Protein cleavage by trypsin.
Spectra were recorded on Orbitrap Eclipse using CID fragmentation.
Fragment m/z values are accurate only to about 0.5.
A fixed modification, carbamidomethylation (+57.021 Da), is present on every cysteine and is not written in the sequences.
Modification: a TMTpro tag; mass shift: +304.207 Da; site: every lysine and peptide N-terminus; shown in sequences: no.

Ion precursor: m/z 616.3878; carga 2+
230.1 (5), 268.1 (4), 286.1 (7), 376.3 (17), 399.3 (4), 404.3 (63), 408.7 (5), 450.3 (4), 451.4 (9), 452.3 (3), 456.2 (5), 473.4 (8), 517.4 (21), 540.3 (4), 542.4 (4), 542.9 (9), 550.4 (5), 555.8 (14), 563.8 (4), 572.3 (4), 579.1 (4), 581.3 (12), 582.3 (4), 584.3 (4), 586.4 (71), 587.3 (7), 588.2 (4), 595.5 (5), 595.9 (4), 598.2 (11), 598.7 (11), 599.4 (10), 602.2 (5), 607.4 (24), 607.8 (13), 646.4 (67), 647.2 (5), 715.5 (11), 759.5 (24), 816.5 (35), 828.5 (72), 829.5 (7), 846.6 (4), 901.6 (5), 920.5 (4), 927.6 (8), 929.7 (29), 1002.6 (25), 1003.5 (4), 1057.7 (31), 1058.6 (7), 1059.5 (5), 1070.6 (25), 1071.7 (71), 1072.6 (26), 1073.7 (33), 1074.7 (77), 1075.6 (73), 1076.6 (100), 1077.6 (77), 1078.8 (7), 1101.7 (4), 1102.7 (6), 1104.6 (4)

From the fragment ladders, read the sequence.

Precursor at m/z 616.3878 and 2+, hence neutral mass 1230.761 Da.

y ladder as read from the C-terminus, with water plus a proton (19.018) as the base:
y? 473.4: +454.4 = an unread stretch
y? 586.4: +113.0 = L/I
y? 715.5: +129.1 = E
y? 828.5: +113.0 = L/I
Subtracting the last y ion from MH+: 403.3 = V with the terminal +304.21

Take a proton (1.007) as the start and read the b series from the N-terminus:
b1 404.3: +403.3 = V with the terminal +304.21
b2 517.4: +113.1 = L/I
b3 646.4: +129.0 = E
b4 759.5: +113.1 = L/I
b5 816.5: +57.0 = G
b6 929.7: +113.2 = L/I
b7 1057.7: +128.0 = Q
Mass difference, last b ion to MH+ minus H2O: 156.1 = R

The spectrum matches VLELGLQR, whose calculated mass is 1230.762 Da. Caveat: nothing in these steps tells L from I.

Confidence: very high
What each peak is: y7+ (828.5), y5+ (586.4), b3+ (646.4), b1+ (404.3), b5+ (816.5), b7+ (1057.7), b6+ (929.7), precursor-H2O++ (607.4), b4+ (759.5), b2+ (517.4), a1+ (376.3), y6+ (715.5), y4+ (473.4), y7+ isotope (829.5), y2-NH3+ (286.1), b7+ isotope (1058.6), y5+ isotope (587.3), y4-NH3+ (456.2), a6+ (901.6), y3-NH3+ (399.3)